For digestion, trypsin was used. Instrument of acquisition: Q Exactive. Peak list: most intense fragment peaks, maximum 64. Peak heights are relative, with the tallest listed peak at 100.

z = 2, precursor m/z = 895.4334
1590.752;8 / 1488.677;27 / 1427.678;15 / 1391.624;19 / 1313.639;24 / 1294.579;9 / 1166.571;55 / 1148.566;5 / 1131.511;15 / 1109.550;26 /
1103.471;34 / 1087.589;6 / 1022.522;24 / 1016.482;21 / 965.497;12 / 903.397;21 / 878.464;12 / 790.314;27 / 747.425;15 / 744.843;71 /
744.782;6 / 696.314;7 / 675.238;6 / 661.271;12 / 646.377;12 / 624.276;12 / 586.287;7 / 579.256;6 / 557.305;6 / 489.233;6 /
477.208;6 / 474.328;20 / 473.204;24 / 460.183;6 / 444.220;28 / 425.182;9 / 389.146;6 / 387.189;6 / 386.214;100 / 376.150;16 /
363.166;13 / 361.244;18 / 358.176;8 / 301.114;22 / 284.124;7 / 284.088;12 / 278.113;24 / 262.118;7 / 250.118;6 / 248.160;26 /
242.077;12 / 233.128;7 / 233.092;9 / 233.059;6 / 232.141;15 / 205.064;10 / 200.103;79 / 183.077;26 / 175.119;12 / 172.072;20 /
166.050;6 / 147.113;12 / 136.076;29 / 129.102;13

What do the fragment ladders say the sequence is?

The precursor is at m/z 895.4334, its charge is 2+, and its neutral mass is 1788.852 Da.

The y series goes from the C-terminus, and its starting value is water plus a proton (19.018):
y1 147.113: +128.095 = K
y2 248.160: +101.047 = T
y3 361.244: +113.084 = L/I
y4 474.328: +113.084 = L/I
y6 646.377: +172.049 = a gap consistent with D + G
y7 747.425: +101.048 = T
y8 878.464: +131.039 = M
y9 965.497: +87.033 = S
y10 1022.522: +57.025 = G
y11 1109.550: +87.028 = S
y12 1166.571: +57.021 = G
y13 1313.639: +147.068 = F
y14 1427.678: +114.039 = N
y15 1590.752: +163.074 = Y
Subtracting the last y ion from MH+: 199.11 = a gap consistent with A + Q

The b-ion series, read from the N-terminus, with a start of 1.007 (one proton):
b2 200.103: +199.096 = a gap consistent with A + Q
b3 363.166: +163.063 = Y
b4 477.208: +114.042 = N
b5 624.276: +147.068 = F

The steps fix (199.096 Da)YNFGSGSMT(172.049 Da)LLTK, where a mass stands for residues that they leave open. Leu and Ile weigh the same, so both are written L.

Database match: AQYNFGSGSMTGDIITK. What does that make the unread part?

- AQ: calculated 199.096, observed 199.096
- GD: calculated 172.048, observed 172.049
Calculated mass 1788.835 Da; observed 1788.852 Da.

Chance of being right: 0.90
Peak identities: 129.102 is y(1)-H2O, 136.076 is imm(Y), 147.113 is y(1), 183.077 is b(2)-NH3, 200.103 is b(2), 248.160 is y(2), 361.244 is y(3), 363.166 is b(3), 387.189 is int(TGDI), 425.182 is int(YNF), 460.183 is b(4)-NH3, 474.328 is y(4), 477.208 is b(4), 624.276 is b(5), 646.377 is y(6), 747.425 is y(7), 878.464 is y(8), 965.497 is y(9), 1022.522 is y(10), 1109.550 is y(11), 1148.566 is y(12)-H2O, 1166.571 is y(12), 1313.639 is y(13), 1427.678 is y(14), 1590.752 is y(15)